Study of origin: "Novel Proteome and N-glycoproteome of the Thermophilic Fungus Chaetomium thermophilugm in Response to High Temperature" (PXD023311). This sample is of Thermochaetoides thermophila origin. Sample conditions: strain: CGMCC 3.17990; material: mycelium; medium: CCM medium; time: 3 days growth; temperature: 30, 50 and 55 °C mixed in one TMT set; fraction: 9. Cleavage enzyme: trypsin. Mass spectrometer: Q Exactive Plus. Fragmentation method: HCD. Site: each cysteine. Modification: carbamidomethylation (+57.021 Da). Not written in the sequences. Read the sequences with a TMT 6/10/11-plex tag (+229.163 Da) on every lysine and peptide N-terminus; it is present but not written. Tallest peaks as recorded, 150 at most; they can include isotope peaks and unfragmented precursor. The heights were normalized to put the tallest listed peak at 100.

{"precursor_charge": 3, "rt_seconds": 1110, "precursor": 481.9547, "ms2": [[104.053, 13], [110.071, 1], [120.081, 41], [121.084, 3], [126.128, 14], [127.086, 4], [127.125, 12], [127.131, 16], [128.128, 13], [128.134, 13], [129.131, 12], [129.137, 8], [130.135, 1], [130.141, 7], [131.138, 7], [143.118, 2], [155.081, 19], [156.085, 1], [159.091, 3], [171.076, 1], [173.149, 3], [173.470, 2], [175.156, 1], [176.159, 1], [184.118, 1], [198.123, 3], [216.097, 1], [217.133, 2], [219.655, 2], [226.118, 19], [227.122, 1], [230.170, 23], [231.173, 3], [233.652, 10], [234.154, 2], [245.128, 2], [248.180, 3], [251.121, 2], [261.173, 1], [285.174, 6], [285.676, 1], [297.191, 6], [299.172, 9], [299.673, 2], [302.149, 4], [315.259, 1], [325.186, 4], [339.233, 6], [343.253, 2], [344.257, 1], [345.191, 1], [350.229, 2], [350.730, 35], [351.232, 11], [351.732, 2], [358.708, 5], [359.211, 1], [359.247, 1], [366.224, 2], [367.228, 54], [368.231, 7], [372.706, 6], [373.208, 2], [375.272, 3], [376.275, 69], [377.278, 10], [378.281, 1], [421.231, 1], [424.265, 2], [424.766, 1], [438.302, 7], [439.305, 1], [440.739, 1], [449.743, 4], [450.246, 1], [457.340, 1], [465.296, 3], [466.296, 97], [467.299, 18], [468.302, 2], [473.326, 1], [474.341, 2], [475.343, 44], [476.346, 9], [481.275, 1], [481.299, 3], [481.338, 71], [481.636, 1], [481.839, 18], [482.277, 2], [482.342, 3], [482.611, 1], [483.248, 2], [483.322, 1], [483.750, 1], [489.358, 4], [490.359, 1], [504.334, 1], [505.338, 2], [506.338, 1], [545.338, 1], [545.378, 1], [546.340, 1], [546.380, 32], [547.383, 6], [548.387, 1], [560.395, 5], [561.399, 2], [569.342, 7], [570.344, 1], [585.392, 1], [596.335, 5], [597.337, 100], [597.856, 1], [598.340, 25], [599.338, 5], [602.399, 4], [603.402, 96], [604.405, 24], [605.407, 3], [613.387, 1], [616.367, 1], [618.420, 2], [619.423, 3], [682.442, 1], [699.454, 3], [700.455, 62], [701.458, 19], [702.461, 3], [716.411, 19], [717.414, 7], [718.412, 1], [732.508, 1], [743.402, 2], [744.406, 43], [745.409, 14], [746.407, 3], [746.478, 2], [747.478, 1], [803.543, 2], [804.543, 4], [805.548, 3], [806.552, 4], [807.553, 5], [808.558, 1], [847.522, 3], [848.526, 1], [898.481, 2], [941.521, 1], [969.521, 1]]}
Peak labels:
376.28 y1
475.34 y2
546.38 y3
603.40 y4
700.46 y5
350.73 y5^2+
847.52 y6
424.27 y6^2+
367.23 b1
184.12 b1^2+
466.30 b2
233.65 b2^2+
597.34 b3
299.17 b3^2+
744.41 b4
372.71 b4^2+
421.23 b5^2+
898.48 b6
449.74 b6^2+
969.52 b7
359.25 y1-17
585.39 y4-18
440.74 b6-18^2+
339.23 a1
438.30 a2
569.34 a3
716.41 a4
941.52 a7
127.09 int(PG-28)
155.08 int(PG)
217.13 int(FP-28)
226.12 int(PGA)
245.13 int(FP)
302.15 int(FPG)
325.19 int(PGAV)
104.05 M immonium
110.07 H immonium
120.08 F immonium
230.17 cleaved tag
126.13 reporter ion
127.13 reporter ion
127.13 reporter ion
128.13 reporter ion
128.13 reporter ion
129.13 reporter ion
129.14 reporter ion
130.14 reporter ion
130.14 reporter ion
131.14 reporter ion
121.08 F immonium isotope
156.09 int(PG) isotope
227.12 int(PGA) isotope
231.17 cleaved tag isotope
234.15 b2^2+ isotope
299.67 b3^2+ isotope
351.23 y5^2+ isotope
351.73 y5^2+ 2nd isotope
368.23 b1 isotope
373.21 b4^2+ isotope
377.28 y1 isotope
378.28 y1 2nd isotope
424.77 y6^2+ isotope
439.31 a2 isotope
450.25 b6^2+ isotope
467.30 b2 isotope
468.30 b2 2nd isotope
476.35 y2 isotope
547.38 y3 isotope
548.39 y3 2nd isotope
570.34 a3 isotope
598.34 b3 isotope
604.41 y4 isotope
605.41 y4 2nd isotope
701.46 y5 isotope
702.46 y5 2nd isotope
717.41 a4 isotope
718.41 a4 2nd isotope
745.41 b4 isotope
746.41 b4 2nd isotope
848.53 y6 isotope
Sequence: HVMFPGAVK (99%)
Modifications: only the fixed ones
Source protein: 2-oxoisovalerate dehydrogenase subunit alpha (CTHT_0043530, G0S8V2)
Position in protein: 55-63
Order taken from the database: none